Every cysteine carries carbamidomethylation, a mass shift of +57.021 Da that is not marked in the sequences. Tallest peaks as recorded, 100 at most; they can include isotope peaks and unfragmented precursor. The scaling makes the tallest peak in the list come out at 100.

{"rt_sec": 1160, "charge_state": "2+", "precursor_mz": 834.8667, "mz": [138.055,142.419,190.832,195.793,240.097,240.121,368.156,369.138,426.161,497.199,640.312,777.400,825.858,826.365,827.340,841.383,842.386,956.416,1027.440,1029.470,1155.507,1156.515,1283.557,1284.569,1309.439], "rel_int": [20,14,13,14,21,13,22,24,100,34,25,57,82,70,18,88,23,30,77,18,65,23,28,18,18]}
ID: QEGAGAQADGGSSYASGR
Confidence: good, 90%
Formula: C65H101N23O29
Mass error: +3.2 ppm
Intensity explained: 80%
Backbone bonds with an ion: 6 of 17
Source protein: Cyclin2 related protein (TGGT1_267580, S7UGP7)
Residues: 7-24
Protein's organism: Toxoplasma gondii
Residues the ladder does not order: Q1-A4, G5-A6, G10-S12, S13-R18
Fragment annotation: 240.097 -> b2-18, 368.156 -> b4-18, 369.138 -> b4-17, 426.161 -> b5-17, 497.199 -> b6-17, 640.312 -> y6, 825.858 -> precursor-18^2, 826.365 -> precursor-18^2 M+1, 841.383 -> y9, 842.386 -> y9 M+1, 956.416 -> y10, 1027.440 -> y11, 1155.507 -> y12, 1156.515 -> y12 M+1, 1283.557 -> y14, 1284.569 -> y14 M+1

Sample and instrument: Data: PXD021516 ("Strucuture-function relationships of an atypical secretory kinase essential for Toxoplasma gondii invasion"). The material is from Toxoplasma gondii GT1. Toxoplasma gondii tachyzoites with the rhoptry kinase RON13 knocked down were compared with parental parasites. RON4 was immunoprecipitated and analysed by mass spectrometry to study the RON complex. The study aims to show how RON13 affects phosphorylation and invasion. Enzymatic digestion was performed using trypsin. These spectra were measured on Q Exactive Plus.